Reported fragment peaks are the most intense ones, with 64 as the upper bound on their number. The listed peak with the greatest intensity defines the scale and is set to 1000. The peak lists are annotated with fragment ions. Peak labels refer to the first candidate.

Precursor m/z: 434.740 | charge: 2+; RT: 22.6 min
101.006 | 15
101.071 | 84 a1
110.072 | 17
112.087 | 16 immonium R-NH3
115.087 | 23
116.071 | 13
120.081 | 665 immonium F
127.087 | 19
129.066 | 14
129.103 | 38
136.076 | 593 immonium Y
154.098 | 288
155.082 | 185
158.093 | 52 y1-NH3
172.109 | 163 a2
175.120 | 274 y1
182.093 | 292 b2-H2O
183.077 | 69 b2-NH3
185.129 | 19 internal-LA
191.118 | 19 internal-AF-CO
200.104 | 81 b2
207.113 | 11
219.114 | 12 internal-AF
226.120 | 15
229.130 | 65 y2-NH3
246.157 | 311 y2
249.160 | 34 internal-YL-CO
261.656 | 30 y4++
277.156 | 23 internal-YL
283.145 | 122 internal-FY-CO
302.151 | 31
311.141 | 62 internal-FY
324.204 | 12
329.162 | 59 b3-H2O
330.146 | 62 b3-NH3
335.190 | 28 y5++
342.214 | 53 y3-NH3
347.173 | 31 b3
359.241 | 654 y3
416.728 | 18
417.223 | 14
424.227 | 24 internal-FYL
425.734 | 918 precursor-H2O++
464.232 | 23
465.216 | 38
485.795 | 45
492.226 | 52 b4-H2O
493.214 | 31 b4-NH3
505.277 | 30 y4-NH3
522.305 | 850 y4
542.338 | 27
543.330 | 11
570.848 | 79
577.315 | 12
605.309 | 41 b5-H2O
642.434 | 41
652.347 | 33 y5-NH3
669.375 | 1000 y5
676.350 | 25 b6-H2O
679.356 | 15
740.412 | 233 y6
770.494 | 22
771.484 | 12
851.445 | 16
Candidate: QAFYLAR
Confidence in the match: very high, 99%
Could also be: none in contention
Mods: none; Matched intensity: 87%; Taxon: Nitratidesulfovibrio vulgaris

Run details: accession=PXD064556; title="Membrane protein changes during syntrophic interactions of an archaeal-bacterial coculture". Species in the dataset: Nitratidesulfovibrio vulgaris str. Hildenborough and Methanococcus maripaludis S2. Sample details: material: whole cells; medium: CCMA medium, anaerobic, 37 °C; time: stationary phase. enzyme=trypsin. Measured on Orbitrap Exploris 480 (HCD).